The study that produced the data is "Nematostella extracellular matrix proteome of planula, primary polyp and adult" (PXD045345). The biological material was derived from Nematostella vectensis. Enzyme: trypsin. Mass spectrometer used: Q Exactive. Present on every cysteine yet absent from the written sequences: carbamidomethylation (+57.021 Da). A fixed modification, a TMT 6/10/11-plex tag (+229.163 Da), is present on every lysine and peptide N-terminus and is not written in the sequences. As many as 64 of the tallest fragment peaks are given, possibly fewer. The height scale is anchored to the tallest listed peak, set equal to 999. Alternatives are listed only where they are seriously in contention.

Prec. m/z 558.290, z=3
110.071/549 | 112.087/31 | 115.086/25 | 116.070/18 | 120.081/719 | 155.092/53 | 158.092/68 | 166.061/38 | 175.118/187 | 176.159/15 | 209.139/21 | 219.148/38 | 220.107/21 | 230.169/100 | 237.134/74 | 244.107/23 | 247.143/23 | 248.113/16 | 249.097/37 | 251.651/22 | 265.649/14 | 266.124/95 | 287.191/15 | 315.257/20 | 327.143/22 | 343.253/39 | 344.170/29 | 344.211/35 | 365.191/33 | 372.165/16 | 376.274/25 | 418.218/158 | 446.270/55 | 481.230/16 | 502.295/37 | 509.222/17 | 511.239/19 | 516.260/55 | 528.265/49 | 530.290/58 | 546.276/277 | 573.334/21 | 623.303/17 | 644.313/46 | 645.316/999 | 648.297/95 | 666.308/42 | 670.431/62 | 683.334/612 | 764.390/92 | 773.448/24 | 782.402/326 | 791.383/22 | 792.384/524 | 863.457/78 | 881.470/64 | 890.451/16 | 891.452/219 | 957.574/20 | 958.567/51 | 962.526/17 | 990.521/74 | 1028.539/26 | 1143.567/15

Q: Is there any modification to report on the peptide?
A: None.

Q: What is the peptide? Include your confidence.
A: GGWDFVVHQGWR (confident, 99%)

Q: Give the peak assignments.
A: 175.118 is y1+; 418.218 is y3+; 546.276 is y4+; 683.334 is y5+; 782.402 is y6+; 881.470 is y7+; 1028.539 is y8+; 1143.567 is y9+; 287.191 is b1+; 344.211 is b2+; 530.290 is b3+; 645.316 is b4+; 792.384 is b5+; 891.452 is b6+; 990.521 is b7+; 158.092 is y1-NH3+; 344.170 is y2-NH3+; 528.265 is y4-H2O+; 666.308 is y5-NH3+; 502.295 is a3+; 764.390 is a5+; 863.457 is a6+; 962.526 is a7+; 209.139 is VH-CO internal; 219.148 is FV-CO internal; 237.134 is VH internal; 244.107 is GW internal; 247.143 is FV internal; 266.124 is HQ internal; 365.191 is VHQ internal; 372.165 is QGW internal; 509.222 is HQGW internal; 110.071 is immonium H; 112.087 is immonium R-NH3; 120.081 is immonium F; 230.169 is intact tag

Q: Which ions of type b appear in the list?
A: b1, b2, b3, b4, b5, b6 and b7.